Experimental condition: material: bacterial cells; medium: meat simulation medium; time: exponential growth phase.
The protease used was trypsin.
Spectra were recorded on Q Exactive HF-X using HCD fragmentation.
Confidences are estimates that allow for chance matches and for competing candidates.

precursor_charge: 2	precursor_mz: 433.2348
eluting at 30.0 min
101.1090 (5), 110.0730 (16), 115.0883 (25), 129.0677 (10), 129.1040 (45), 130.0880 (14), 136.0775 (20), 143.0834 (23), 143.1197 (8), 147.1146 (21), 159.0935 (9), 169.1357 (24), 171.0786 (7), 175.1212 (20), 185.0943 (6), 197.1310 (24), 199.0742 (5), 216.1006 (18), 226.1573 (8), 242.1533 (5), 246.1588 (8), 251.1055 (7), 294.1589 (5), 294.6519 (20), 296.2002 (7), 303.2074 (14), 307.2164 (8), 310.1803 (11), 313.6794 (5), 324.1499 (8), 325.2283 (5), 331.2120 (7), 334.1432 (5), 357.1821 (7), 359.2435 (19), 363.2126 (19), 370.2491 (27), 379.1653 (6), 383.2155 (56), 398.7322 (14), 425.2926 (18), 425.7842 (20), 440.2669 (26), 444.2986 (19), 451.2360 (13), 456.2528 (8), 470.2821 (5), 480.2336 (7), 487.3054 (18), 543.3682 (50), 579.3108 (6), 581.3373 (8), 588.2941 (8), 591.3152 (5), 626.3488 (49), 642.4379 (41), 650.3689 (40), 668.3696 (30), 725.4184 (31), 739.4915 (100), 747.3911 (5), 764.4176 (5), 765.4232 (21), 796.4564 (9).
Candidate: TNYQLAR [90%]
Mods: none | Molecular formula: C37H60N12O12 | Mass error: +11.2 ppm | Share of listed intensity explained: 15% | Cleavages seen: 6 of 6 | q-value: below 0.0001 | Protein: PDZ domain-containing protein (KII88_06880, A0AB35G0W8) | Organism: Leuconostoc gelidum | Neutral mass: 864.455 Da | Stretches of unproven order: none
What each peak is:
- y1, 175.1212
- y2, 246.1588
- y3, 359.2435
- y4, 487.3054
- y5, 650.3689
- y6, 764.4176
- b2, 216.1006
- b3, 379.1653
- y4-NH3, 470.2821
- y6-NH3, 747.3911
- b2-NH3, 199.0742
- Imm-Y, 136.0775
Likely interfering peptide: VPSTAVYK/2 at m/z 432.75, with y1 147.1146, b2 197.1310, y2 310.1803, b5 456.2528, y5 581.3373, y6 668.3696, y7 765.4232